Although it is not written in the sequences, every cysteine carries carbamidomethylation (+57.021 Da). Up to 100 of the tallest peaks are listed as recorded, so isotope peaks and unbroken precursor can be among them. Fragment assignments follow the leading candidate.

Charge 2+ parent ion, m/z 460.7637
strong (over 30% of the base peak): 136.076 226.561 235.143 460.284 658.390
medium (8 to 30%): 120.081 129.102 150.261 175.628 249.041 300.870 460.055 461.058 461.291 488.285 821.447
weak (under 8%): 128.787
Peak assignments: 129.102 y1-H2O+, 136.076 imm. Y, 235.143 a2+, 488.285 y5+, 658.390 y7+, 821.447 y8+
What it could be: {"VYGILNGGK": "90%"}
PTMs: none | Elemental formula: C42H69N11O12 | Precursor mass error: +0.1 ppm | Intensity explained: 45% | Protein match: Uncharacterized protein (Ferpe_1999, H9UEV4) | Organism: Fervidobacterium pennivorans | Observed mass: 919.513 Da | Stretches of unproven order: G3-I4, L5-K9

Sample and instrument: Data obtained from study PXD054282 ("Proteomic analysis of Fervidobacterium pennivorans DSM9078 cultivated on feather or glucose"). The biological material was derived from Fervidobacterium pennivorans DSM 9078. Recorded for this sample: strain: DSM 9078; genome: CP003260. Digestion of the proteins employed trypsin. The spectra were recorded on Orbitrap Exploris 480.